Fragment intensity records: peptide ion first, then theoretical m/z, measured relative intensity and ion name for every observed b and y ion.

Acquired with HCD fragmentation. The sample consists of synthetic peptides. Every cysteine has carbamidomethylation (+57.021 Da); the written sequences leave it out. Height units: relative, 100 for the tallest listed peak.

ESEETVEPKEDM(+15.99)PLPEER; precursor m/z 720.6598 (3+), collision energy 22
217.0819	6	b2
304.1616	3	y2
346.1245	5	b3
370.7005	16	y6²⁺
444.2182	5	y7²⁺
475.1671	9	b4
530.2569	47	y4
576.2148	8	b5
630.3005	6	y10²⁺
643.3409	5	y5
675.2832	7	b6
678.8268	100	y11²⁺
710.7928	8	b12²⁺
740.3937	37	y6
743.3481	78	y12²⁺
792.8823	66	y13²⁺
804.3257	8	b7
815.8613	6	b14²⁺
843.4062	66	y14²⁺
907.9275	28	y15²⁺
972.4488	19	y16²⁺

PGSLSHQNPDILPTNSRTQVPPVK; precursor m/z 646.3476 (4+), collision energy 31
147.1128	14	y1
155.0815	11	b2
242.1135	5	b3
246.1812	3	y2
290.1479	3	b6²⁺
343.2340	3	y3
354.1772	20	b7²⁺
411.1987	35	b8²⁺
440.2867	42	y4
441.9175	12	y12³⁺
459.7250	3	b9²⁺
517.2385	64	b10²⁺
573.7805	22	b11²⁺
579.2885	11	b6
588.0001	10	y16³⁺
613.8462	4	y11²⁺
630.3226	10	b12²⁺
662.3726	100	y12²⁺
678.8489	4	b13²⁺
707.3471	7	b7
714.3869	6	y19³⁺
718.9146	26	y13²⁺
747.3854	28	b21³⁺
775.4567	15	y14²⁺
821.3900	11	b8
829.1101	16	y23³⁺
832.9702	8	y15²⁺
881.4965	26	y16²⁺
1033.4697	6	b10
1072.0482	4	b20²⁺
1259.6378	3	b12
1323.7379	8	y12

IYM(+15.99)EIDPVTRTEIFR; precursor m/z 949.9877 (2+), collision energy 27
175.1190	6	y1
277.1547	1	b2
322.1874	1	y2
424.1901	1	b3
435.2714	4	y3
553.2327	3	b4
559.8195	100	y9²⁺
564.3140	1	y4
617.3329	1	y10²⁺
665.3617	1	y5
666.3167	2	b5
673.8750	4	y11²⁺
738.3963	1	y12²⁺
781.3437	4	b6
789.3976	1	b13²⁺
811.9140	1	y13²⁺
893.4456	1	y14²⁺
1118.6317	6	y9
1234.6136	1	b10
1464.7039	2	b12
1577.7880	1	b13
1724.8564	1	b14

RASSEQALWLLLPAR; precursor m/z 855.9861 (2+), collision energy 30
175.1190	83	y1
246.1561	5	y2
343.2088	58	y3
422.2196	6	b8²⁺
456.2929	22	y4
515.2593	43	b9²⁺
531.2521	57	b5
569.3770	8	y5
571.8013	61	b10²⁺
628.3433	24	b11²⁺
682.4610	17	y6
730.3478	5	b7
843.4319	40	b8
868.5403	19	y7
981.6244	8	y8
1029.5112	38	b9
1052.6615	7	y9
1142.5953	46	b10
1180.7201	57	y10
1255.6793	52	b11
1368.7634	100	b12
1483.8268	9	y13
1536.8533	44	b14
1554.8639	52	y14

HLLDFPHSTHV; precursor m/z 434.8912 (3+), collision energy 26
118.0863	23	y1
251.1503	78	b2
255.1452	21	y2
290.6455	42	y5²⁺
339.1719	67	y6²⁺
356.1928	11	y3
364.2343	7	b3
412.7061	63	y7²⁺
430.7243	18	b7²⁺
443.2249	52	y4
470.2196	13	y8²⁺
474.2403	12	b8²⁺
479.2613	100	b4
524.7642	15	b9²⁺
526.7616	56	y9²⁺
580.2838	60	y5
583.3036	29	y10²⁺
593.2936	24	b10²⁺
626.3297	69	b5
677.3365	56	y6
723.3824	12	b6
824.4050	10	y7
860.4413	2	b7
939.4319	19	y8
947.4734	2	b8
1048.5210	5	b9
1052.5160	2	y9

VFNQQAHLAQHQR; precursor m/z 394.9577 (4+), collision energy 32
175.1190	100	y1
303.1775	35	y2
413.2037	19	b7²⁺
440.2365	54	y3
445.2412	63	y7²⁺
480.7597	20	y8²⁺
568.2950	32	y4
639.3322	88	y5
665.8398	17	y11²⁺
752.4162	80	y6
889.4751	38	y7
960.5122	13	y8

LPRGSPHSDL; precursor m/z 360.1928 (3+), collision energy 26
132.1019	6	y1
247.1288	2	y2
304.6794	1	b6²⁺
334.1609	3	y3
373.2088	7	b7²⁺
416.7249	4	b8²⁺
434.7172	2	y8²⁺
471.2198	1	y4
474.2383	54	b9²⁺
483.2436	100	y9²⁺
511.2987	2	b5
568.2725	2	y5
712.3260	1	y7

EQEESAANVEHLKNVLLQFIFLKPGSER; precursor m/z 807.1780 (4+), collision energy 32
175.1190	22	y1
258.1085	34	b2
273.1375	4	y5²⁺
337.1850	5	y6²⁺
387.1510	10	b3
448.2150	5	y4
467.2613	15	y8²⁺
523.8033	10	y9²⁺
545.2678	100	y5
597.3375	8	y10²⁺
661.3668	10	y11²⁺
673.3628	40	y6
713.7527	7	y18³⁺
717.9088	10	y12²⁺
756.7670	4	y19³⁺
774.4509	13	y13²⁺
786.4468	33	y7
827.8041	14	y21³⁺
851.4831	29	y22³⁺
875.1622	22	y23³⁺
881.0065	4	y15²⁺
904.1728	41	y24³⁺
933.5153	53	y8
945.0540	12	y16²⁺
947.1870	16	y25³⁺
990.2012	18	y26³⁺
1046.5994	21	y9
1134.6467	6	y19²⁺
1193.6677	15	y10
1321.7263	7	y11